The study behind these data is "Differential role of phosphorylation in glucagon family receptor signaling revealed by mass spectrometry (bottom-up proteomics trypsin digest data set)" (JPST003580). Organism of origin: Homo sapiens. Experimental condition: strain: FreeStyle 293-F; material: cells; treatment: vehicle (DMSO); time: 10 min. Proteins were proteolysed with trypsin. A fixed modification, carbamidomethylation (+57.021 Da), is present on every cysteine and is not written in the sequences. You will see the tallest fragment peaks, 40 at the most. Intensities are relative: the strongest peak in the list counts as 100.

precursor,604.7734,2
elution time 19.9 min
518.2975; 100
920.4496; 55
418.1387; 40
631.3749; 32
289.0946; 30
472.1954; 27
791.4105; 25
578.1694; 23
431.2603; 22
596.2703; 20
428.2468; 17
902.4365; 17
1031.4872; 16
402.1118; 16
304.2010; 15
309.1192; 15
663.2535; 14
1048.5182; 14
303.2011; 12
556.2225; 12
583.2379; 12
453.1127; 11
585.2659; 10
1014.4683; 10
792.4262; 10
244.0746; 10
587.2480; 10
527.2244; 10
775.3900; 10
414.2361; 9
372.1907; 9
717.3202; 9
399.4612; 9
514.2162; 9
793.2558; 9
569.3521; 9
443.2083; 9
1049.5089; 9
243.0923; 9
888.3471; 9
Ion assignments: 303.20 -> y3+; 431.26 -> y4+; 518.30 -> y5+; 631.37 -> y6+; 791.41 -> y7+; 920.45 -> y8+; 1048.52 -> y9+; 289.09 -> b2+; 418.14 -> b3+; 578.17 -> b4+; 414.24 -> y4-NH3+; 902.44 -> y8-H2O+; 1031.49 -> y9-NH3+; 888.35 -> b7-H2O+; 596.27 -> prec-NH3++; 428.25 -> internal ISQV
Top candidate: CQECISQVGK (firm, 99%)
Mass error: -0.2 ppm | Intensity explained: 62% | Backbone bonds with an ion: 7 of 9 | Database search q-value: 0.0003 | Source protein: E3 ubiquitin-protein ligase TRIM21 (TRIM21, P19474) | Location: 36-45 | Species: Homo sapiens | Neutral mass: 1207.532 Da